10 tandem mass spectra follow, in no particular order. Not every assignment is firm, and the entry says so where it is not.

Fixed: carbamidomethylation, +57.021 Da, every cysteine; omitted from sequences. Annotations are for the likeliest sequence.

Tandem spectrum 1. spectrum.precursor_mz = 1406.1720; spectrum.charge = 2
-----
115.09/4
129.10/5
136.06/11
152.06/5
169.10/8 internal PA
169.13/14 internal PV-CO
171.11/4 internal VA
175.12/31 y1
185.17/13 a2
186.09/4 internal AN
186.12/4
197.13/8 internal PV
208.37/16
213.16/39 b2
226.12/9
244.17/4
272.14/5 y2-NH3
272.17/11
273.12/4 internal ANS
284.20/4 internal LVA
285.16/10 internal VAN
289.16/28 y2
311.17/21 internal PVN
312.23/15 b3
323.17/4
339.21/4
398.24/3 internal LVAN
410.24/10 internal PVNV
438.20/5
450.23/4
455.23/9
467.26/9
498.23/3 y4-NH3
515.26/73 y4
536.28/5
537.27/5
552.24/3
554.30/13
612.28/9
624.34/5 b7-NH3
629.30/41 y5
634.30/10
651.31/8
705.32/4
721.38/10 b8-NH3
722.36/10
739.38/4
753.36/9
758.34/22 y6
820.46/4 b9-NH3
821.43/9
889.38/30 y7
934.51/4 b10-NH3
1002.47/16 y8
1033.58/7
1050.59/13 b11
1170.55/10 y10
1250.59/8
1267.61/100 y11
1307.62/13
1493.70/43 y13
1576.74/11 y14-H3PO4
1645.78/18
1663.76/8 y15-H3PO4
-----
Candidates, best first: {"VLVANSGPVNVST[Phospho]PEPPALMENPENR": "probable, 95%", "VLVANSGPVNVS[Phospho]TPEPPALMENPENR": "outside chance, 5%"}
The site of the modification is ambiguous.
Error: -0.6 ppm | Protein: Amidophosphoribosyltransferase (ad-7, F5HFP2) | Order not fixed by the main ion series: V1-L2, A4-V11, S12-T13, P14-E15, P17-A18, P23-E24

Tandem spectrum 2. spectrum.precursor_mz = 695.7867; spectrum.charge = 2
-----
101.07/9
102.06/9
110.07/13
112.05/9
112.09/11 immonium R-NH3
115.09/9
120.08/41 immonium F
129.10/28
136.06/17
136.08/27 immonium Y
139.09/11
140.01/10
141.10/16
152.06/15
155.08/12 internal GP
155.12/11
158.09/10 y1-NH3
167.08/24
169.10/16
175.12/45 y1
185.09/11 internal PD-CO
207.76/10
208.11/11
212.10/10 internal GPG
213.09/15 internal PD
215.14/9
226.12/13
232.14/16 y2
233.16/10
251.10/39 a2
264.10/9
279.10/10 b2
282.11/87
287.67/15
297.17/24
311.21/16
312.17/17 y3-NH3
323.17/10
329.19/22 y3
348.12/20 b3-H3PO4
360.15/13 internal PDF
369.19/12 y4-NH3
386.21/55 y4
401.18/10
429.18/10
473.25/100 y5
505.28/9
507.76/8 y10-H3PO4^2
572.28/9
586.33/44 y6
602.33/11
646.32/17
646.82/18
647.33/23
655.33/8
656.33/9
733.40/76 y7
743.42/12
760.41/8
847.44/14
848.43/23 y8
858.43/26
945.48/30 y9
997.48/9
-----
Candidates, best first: {"DYS[Phospho]PDFISGPGR": "secure, 99%"}
Error: -1.0 ppm | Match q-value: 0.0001 | Protein: Uncharacterized protein (NCU06773, Q1K8Z6) | Order not fixed by the main ion series: D1-Y2

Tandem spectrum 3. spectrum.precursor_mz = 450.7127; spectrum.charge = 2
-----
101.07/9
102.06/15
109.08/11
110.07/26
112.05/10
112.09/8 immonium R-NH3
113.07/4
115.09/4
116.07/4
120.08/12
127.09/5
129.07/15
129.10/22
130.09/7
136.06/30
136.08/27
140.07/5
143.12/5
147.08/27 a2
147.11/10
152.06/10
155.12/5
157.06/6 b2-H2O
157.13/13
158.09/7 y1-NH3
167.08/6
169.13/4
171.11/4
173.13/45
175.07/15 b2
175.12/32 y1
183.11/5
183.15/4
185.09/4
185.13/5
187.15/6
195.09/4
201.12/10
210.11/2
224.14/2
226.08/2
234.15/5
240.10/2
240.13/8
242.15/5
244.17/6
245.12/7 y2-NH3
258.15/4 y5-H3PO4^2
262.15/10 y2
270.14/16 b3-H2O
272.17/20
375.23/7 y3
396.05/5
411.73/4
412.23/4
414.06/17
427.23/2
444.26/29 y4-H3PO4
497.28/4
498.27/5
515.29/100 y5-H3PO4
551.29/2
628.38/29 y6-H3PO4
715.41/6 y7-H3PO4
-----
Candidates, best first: {"SSLAS[Phospho]LSR": "secure, 99%"}
Error: -0.6 ppm | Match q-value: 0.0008 | Protein: Cell wall proline rich protein (NCU02637, Q7SDA9) | Order not fixed by the main ion series: L3-S5

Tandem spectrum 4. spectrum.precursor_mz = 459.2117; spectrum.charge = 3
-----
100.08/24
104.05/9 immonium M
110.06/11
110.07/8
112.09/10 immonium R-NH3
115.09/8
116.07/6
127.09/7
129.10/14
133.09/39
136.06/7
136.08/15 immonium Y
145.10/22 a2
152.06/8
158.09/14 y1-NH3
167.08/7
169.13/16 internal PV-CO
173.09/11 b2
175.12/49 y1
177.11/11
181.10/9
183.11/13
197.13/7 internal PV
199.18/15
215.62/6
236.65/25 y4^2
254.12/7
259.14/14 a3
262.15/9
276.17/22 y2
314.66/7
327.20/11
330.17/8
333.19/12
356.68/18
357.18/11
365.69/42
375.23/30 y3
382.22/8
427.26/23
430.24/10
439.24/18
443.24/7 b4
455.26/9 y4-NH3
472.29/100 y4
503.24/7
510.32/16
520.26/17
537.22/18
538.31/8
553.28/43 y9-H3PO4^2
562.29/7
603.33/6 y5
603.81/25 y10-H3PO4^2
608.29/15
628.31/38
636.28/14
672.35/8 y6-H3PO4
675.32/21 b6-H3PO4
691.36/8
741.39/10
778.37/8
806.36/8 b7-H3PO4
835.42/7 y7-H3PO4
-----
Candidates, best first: {"ATNRYS[Phospho]MPVTR": "secure, 99%"}
Error: +1.3 ppm | Protein: PUM-HD domain-containing protein (NCU16560, V5IR29) | Order not fixed by the main ion series: A1-T2, N3-R4, Y5-S6

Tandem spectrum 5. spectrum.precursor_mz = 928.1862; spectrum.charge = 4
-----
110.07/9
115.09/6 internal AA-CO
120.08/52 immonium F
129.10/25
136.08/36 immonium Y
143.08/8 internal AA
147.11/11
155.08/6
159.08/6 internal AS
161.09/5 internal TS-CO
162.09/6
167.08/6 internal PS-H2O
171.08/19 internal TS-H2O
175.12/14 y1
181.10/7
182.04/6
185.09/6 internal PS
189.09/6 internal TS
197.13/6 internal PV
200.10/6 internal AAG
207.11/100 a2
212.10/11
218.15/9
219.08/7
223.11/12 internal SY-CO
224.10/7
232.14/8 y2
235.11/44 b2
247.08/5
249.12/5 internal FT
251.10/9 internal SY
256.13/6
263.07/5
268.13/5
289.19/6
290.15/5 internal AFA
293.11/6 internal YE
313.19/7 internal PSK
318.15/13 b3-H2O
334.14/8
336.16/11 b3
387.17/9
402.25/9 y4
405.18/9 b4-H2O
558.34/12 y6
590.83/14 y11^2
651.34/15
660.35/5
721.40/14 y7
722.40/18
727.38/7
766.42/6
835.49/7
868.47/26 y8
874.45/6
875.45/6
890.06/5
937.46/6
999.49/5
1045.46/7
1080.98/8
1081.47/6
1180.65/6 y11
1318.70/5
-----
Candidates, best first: {"SFTSYEDASAFAAGRPVASATSTSS[Phospho]PSKFYGVAVGR": "outside chance, 25%", "SFTSYEDAS[Phospho]AFAAGRPVASATSTSSPSKFYGVAVGR": "outside chance, 10%", "SFTSYEDASAFAAGRPVAS[Phospho]ATSTSSPSKFYGVAVGR": "outside chance, 10%", "SFTSYEDASAFAAGRPVASATS[Phospho]TSSPSKFYGVAVGR": "outside chance, 10%"}
The site of the modification is ambiguous.

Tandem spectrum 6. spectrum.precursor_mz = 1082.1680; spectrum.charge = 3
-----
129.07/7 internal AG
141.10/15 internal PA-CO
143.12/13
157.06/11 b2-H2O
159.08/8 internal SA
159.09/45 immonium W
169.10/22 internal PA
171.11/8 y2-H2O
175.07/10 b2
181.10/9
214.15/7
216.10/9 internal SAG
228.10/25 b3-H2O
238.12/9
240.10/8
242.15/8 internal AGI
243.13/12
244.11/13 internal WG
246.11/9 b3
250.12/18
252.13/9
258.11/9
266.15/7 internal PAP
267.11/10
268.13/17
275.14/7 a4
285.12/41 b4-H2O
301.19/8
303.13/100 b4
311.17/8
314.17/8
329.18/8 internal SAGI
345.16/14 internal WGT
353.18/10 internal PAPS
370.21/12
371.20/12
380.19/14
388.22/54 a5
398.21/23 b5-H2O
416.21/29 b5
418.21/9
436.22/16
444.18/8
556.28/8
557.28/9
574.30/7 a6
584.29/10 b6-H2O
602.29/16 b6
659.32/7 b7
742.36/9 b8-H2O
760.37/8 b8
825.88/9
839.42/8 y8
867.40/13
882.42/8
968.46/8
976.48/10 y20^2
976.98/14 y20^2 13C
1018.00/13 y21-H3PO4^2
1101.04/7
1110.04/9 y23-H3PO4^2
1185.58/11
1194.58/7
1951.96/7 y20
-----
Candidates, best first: {"SSAGIWGTPAPST[Phospho]PTSGSRPTTGGNHGLDDLLG": "probable, 85%"}
Error: -0.4 ppm | Protein: Epsin-3 (NCU00725, Q7SEF2) | Order not fixed by the main ion series: P9-T13, P14-N25, H26-G33

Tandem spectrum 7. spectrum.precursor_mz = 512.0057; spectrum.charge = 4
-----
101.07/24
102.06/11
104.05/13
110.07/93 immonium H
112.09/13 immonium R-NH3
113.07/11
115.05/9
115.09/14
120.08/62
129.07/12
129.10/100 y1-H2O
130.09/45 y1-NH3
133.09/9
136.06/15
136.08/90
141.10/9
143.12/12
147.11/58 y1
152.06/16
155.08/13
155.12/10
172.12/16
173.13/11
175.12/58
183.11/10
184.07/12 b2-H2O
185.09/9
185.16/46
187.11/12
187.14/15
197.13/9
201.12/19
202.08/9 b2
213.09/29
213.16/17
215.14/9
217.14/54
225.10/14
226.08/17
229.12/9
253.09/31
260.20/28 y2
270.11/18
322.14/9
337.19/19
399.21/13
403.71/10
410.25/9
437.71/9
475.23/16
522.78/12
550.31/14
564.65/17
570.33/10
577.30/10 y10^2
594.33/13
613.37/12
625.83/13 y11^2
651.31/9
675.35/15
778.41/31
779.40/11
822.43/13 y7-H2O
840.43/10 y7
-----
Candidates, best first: {"NSS[Phospho]LLSLPDVVGDRHDLK": "uncertain, 50%", "NSSLLS[Phospho]LPDVVGDRHDLK": "outside chance, 30%", "NS[Phospho]SLLSLPDVVGDRHDLK": "outside chance, 10%"}
The site of the modification is ambiguous.
Protein: alpha-1,3-glucan synthase (NCU08132, Q7S4J9)

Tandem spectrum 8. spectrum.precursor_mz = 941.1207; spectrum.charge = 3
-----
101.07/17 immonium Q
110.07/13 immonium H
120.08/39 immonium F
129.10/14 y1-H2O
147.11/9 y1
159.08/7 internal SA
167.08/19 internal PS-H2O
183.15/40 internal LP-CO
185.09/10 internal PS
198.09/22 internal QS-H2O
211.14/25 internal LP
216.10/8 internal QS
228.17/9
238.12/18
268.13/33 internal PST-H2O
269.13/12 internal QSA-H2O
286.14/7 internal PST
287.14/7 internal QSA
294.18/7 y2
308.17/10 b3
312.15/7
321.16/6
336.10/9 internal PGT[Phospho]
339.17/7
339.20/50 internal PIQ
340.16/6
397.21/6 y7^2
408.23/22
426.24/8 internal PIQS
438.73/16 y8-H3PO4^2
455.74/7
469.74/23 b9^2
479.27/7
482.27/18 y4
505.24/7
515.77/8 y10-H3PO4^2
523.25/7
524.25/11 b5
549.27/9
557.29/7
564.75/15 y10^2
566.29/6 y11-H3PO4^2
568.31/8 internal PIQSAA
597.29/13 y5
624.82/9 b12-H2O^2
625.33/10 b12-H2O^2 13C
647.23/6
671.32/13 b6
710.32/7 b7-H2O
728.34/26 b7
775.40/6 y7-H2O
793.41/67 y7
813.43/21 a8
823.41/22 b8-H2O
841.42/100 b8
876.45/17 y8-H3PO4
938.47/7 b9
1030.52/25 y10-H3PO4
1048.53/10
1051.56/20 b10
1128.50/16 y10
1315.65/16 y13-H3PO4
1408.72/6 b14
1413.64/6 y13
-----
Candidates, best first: {"LGHSEFGLPIQSAAPSTPGT[Phospho]PVDSTFK": "secure, 99%"}
Error: +1.1 ppm | Protein: Acetyl-CoA carboxylase (NCU08535, Q7SBL5) | Order not fixed by the main ion series: L1-H3, S4-E5, Q11-A14, P15-T17, P18-T20, P21-V22, S24-T25

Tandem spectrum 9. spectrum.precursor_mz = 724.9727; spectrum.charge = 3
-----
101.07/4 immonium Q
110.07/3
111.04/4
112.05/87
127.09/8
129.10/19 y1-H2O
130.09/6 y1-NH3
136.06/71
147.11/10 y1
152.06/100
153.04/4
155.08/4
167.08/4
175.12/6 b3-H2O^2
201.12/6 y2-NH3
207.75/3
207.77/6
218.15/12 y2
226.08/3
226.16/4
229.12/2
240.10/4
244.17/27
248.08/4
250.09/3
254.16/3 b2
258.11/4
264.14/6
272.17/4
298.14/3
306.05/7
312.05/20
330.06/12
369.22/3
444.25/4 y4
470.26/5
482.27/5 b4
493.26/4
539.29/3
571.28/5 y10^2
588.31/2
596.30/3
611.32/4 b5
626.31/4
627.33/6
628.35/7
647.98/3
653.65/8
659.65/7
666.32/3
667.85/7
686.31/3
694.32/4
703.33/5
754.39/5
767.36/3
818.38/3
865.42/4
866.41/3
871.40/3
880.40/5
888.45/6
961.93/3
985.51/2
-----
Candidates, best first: {"RPLDESS[Phospho]S[Phospho]PSRNDQPEAK": "uncertain, 50%", "RPLDES[Phospho]SS[Phospho]PSRNDQPEAK": "outside chance, 35%"}
The site of the modification is ambiguous.

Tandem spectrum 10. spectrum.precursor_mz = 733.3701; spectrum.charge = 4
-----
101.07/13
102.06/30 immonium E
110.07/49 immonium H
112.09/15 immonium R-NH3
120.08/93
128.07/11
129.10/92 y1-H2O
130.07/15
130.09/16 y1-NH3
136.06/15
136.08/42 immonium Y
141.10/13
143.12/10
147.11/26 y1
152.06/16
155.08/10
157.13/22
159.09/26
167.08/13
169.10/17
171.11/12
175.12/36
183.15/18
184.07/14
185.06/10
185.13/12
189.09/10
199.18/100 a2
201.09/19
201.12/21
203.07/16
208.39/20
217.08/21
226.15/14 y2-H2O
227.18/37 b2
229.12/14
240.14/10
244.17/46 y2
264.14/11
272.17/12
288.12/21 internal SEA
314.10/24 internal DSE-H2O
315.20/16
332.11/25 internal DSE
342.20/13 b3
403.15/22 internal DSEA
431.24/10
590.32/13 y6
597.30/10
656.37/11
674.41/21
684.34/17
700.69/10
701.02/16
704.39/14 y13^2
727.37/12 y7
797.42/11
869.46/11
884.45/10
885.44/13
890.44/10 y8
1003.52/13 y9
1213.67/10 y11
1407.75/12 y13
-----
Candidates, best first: {"ILDSEALSGDARKS[Phospho]PPPILYHTSGTPK": "uncertain, 50%", "ILDSEALS[Phospho]GDARKSPPPILYHTSGTPK": "outside chance, 25%", "ILDS[Phospho]EALSGDARKSPPPILYHTSGTPK": "outside chance, 15%"}
The site of the modification is ambiguous.
Protein: Uncharacterized protein (NCU09017, Q7S0R6)

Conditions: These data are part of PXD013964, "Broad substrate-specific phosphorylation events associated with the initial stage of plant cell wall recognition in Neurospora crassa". Organism of origin: Neurospora crassa. Digestion: trypsin. The data come from Q Exactive.